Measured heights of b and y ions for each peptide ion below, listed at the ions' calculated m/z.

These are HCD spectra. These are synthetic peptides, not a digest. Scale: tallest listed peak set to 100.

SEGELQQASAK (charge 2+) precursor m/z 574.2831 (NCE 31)
147.11;15.0 [y1] 217.08;57.0 [b2] 218.15;8.0 [y2] 274.10;20.0 [b3] 305.18;22.0 [y3]
316.67;1.0 [y6(2+)] 373.21;7.0 [y7(2+)] 376.22;21.0 [y4] 403.15;12.0 [b4] 504.28;29.0 [y5]
516.23;4.0 [b5] 632.34;39.0 [y6] 644.29;1.0 [b6] 745.42;55.0 [y7] 772.35;1.0 [b7]
874.46;12.0 [y8] 931.48;100.0 [y9]

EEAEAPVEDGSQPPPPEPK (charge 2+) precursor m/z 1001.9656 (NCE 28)
244.17;13.0 [y2] 259.09;10.0 [b2] 330.13;19.0 [b3] 459.17;19.0 [b4] 470.26;6.0 [y4]
530.21;34.0 [b5] 567.31;16.0 [y5] 627.26;3.0 [b6] 664.37;19.0 [y6] 726.33;7.0 [b7]
737.36;65.0 [y14(2+)] 761.42;100.0 [y7] 772.88;32.0 [y15(2+)] 837.40;3.0 [y16(2+)] 855.37;4.0 [b8]
872.92;3.0 [y17(2+)] 889.48;5.0 [y8] 970.40;3.0 [b9] 976.51;4.0 [y9] 1033.53;17.0 [y10]
1114.45;2.0 [b11] 1148.56;18.0 [y11] 1242.51;11.0 [b12] 1277.60;21.0 [y12] 1339.56;2.0 [b13]
1376.67;5.0 [y13] 1436.62;2.0 [b14] 1473.72;85.0 [y14] 1544.76;10.0 [y15]

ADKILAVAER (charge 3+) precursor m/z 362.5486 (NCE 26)
175.12;26.0 [y1] 187.07;2.0 [b2] 188.10;3.0 [y3(2+)] 237.64;3.0 [y4(2+)] 304.16;17.0 [y2]
315.17;7.0 [b3] 375.20;100.0 [y3] 428.25;16.0 [b4] 474.27;37.0 [y4] 541.33;11.0 [b5]
545.30;19.0 [y5] 612.37;18.0 [b6] 658.39;6.0 [y6] 771.47;2.0 [y7]

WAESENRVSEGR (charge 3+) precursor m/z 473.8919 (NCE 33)
175.12;3.0 [y1] 232.14;14.0 [y2] 258.12;3.0 [b2] 352.20;1.0 [y6(2+)] 361.18;1.0 [y3]
409.22;15.0 [y7(2+)] 448.22;7.0 [y4] 473.74;4.0 [y8(2+)] 517.25;32.0 [y9(2+)] 547.28;5.0 [y5]
581.78;57.0 [y10(2+)] 617.29;100.0 [y11(2+)]

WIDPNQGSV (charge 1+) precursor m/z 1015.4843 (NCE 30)
390.20;17.0 [y4] 415.20;13.0 [b3] 504.24;9.0 [y5] 601.29;100.0 [y6] 626.29;7.0 [b5]
716.32;20.0 [y7] 754.35;11.0 [b6] 811.37;12.0 [b7]

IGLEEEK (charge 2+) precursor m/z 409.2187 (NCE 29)
147.11;11.0 [y1] 171.11;12.0 [b2] 276.16;11.0 [y2] 284.20;1.0 [b3] 405.20;7.0 [y3]
534.24;12.0 [y4] 647.32;17.0 [y5] 704.35;100.0 [y6]